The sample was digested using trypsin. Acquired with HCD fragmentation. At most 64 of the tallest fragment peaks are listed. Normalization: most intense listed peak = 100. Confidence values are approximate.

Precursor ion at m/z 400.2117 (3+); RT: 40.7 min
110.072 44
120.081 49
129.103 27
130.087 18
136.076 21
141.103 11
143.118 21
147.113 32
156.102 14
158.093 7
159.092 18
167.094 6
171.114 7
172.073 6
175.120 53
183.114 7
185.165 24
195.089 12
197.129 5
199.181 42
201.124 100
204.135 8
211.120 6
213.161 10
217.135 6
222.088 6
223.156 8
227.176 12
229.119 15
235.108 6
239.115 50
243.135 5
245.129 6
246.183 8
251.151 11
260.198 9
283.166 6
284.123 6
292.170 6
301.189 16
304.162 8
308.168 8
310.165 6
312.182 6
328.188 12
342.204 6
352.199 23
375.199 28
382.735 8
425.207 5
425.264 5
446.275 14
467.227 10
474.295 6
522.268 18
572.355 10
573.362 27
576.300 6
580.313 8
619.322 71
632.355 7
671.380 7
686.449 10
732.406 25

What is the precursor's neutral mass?
Neutral mass: 1197.613 Da; formula: (m/z − 1.00728) × 3.

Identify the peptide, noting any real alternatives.
#1 DITHLPFAER (99%)

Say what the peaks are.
[(110.07, "immonium H"), (120.08, "immonium F"), (158.09, "y1-17"), (175.12, "y1"), (201.12, "a2"), (211.12, "internal-TH-28"), (217.14, "internal-PF-28"), (223.16, "internal-HL-28"), (229.12, "b2"), (239.12, "internal-TH"), (245.13, "internal-PF"), (251.15, "internal-HL"), (304.16, "y2"), (310.17, "y5^2+"), (352.20, "internal-ITH"), (375.20, "y3"), (467.23, "b4"), (522.27, "y4"), (580.31, "b5"), (619.32, "y5"), (732.41, "y6")]

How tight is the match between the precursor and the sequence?
Computed m/z 400.2120, giving -0.8 ppm error.

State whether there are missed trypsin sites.
Zero missed sites.

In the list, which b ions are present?
b2, b4 and b5.

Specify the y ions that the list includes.
y1, y2, y3, y4, y5 and y6.